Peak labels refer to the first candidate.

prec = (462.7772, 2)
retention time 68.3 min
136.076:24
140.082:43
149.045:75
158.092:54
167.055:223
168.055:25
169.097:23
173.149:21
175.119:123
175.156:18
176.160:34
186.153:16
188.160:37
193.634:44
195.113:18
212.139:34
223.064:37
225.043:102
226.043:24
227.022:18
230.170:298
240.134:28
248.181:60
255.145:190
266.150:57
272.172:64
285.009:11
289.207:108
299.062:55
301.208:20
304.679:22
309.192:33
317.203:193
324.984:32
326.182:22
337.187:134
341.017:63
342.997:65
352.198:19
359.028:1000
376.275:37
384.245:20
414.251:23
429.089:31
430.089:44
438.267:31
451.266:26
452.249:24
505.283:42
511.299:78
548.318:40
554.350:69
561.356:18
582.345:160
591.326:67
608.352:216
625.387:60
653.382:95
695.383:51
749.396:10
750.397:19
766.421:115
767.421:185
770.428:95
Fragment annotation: 230.17 tag ion, 608.35 y6, 317.20 b1, 582.35 b4, 337.19 int PAPA, 175.12 y1, 289.21 a1, 554.35 a4, 591.33 y6-NH3, 266.15 int PPA, 158.09 y1-NH3, 240.13 int APA, 414.25 b2, 304.68 y6²⁺, 326.18 y3-NH3
Proposed peptides:
#1 (tmt)-SPPAPAR | tentative
#2 (tmt)-SPPAAPR | doubtful
These differ by one swap of neighbours.

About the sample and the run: The biological source of the sample is Homo sapiens. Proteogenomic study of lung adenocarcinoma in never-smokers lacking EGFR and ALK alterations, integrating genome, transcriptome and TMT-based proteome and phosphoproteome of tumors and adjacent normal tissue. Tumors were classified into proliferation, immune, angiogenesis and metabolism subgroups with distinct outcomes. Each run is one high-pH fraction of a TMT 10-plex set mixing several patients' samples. The sample: material: lung tissue; clinical group: never-smoker lung adenocarcinoma without EGFR or ALK alteration; extract: tryptic peptides, high-pH reversed-phase fraction, global proteome; fraction: 5. Protease for the digest: trypsin. Instrument = Q Exactive; fragmentation = HCD.